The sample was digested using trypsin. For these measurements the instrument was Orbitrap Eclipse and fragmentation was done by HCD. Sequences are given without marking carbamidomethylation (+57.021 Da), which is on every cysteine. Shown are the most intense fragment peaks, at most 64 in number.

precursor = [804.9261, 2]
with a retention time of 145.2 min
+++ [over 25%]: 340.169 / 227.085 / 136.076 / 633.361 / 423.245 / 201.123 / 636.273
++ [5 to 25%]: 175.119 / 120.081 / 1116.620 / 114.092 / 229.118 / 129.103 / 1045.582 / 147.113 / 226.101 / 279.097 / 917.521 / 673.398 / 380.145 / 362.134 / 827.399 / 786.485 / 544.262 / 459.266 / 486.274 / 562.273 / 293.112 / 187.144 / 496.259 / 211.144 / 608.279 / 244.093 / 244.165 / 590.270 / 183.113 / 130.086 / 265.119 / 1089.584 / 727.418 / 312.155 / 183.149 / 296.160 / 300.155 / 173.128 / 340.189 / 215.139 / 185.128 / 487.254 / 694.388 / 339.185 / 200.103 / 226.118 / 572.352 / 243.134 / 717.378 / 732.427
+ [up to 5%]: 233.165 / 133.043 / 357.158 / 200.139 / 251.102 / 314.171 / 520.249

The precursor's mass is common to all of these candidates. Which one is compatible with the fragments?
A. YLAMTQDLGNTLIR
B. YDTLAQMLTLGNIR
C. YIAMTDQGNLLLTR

Option B. b and y ions matched: 3 for A, 10 for B and 2 for C.

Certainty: 99%
Peak annotations: y1 at 175.119; y4 at 459.266; y5 at 572.352; y6 at 673.398; y7 at 786.485; y8 at 917.521; y9 at 1045.582; y10 at 1116.620; b2 at 279.097; b3 at 380.145; b3-H2O at 362.134; a2 at 251.102; imm Y at 136.076